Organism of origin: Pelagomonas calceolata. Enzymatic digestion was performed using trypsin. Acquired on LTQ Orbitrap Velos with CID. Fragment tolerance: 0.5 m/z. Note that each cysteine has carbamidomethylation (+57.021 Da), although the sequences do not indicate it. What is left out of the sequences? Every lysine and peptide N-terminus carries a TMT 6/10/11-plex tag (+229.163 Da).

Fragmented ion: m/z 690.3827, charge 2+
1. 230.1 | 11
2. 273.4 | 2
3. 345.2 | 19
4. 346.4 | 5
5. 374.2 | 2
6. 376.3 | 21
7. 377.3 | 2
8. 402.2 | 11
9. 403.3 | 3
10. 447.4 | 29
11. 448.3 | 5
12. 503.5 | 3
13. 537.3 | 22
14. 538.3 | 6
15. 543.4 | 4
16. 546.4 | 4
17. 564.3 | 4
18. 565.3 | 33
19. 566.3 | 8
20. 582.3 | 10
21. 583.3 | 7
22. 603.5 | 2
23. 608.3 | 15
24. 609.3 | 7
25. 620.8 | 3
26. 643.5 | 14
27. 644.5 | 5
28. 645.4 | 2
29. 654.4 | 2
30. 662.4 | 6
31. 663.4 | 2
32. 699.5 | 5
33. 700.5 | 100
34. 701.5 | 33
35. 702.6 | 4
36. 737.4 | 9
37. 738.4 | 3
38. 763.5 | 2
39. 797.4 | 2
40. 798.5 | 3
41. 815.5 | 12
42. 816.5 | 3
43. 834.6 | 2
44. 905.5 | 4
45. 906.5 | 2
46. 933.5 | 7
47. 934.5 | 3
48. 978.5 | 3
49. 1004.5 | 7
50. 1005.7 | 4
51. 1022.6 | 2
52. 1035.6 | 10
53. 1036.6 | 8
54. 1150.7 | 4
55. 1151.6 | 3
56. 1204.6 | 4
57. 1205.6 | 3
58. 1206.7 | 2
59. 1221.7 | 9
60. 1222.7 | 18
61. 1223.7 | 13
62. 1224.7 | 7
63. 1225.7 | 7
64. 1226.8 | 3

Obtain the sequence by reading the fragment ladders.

The precursor ion (m/z 690.3827, charge 2+) has a neutral mass of 1378.751 Da.

y ions read from the C-terminal end; the starting point is water plus a proton (19.018):
y1 376.3: +357.3 = K(+229.16)
y2 447.4: +71.1 = A
y3 546.4: +99.0 = V
y4 643.5: +97.1 = P
y5 700.5: +57.0 = G
y6 815.5: +115.0 = D
y7 978.5: +163.0 = Y
y8 1035.6: +57.1 = G
Mass difference, last y ion to MH+: 344.2 = D with the terminal +229.16

b ladder as read from the N-terminus, with a proton (1.007) as the base:
b1 345.2: +344.2 = D with the terminal +229.16
b2 402.2: +57.0 = G
b3 565.3: +163.1 = Y
b5 737.4: +172.1 = a gap that could be A + T, or D + G
b7 933.5: +196.1 = a gap that could be P + V
b8 1004.5: +71.0 = A
MH+ minus water minus the last b ion: 357.2 = K(+229.16)

The matching sequence is DGYDGPVAK, which has a calculated mass of 1378.750 Da.

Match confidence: 0.99
Assignments:
y5 700.5
y5+i 701.5
b3 565.3
y2 447.4
a3 537.3
y1 376.3
b1 345.2
y4 643.5
y6 815.5
b2 402.2
y8 1035.6
b5 737.4
b3+i 566.3
y8+i 1036.6
b8 1004.5
b7 933.5
b4-H2O 662.4
y4+i 644.5
y2+i 448.3
a7 905.5
y3 546.4
b8+i 1005.7
b2+i 403.3
y6-NH3 798.5
b5+i 738.4
y7 978.5
b7+i 934.5
y1+i 377.3
b4-H2O+i 663.4
y6-H2O 797.4
a2 374.2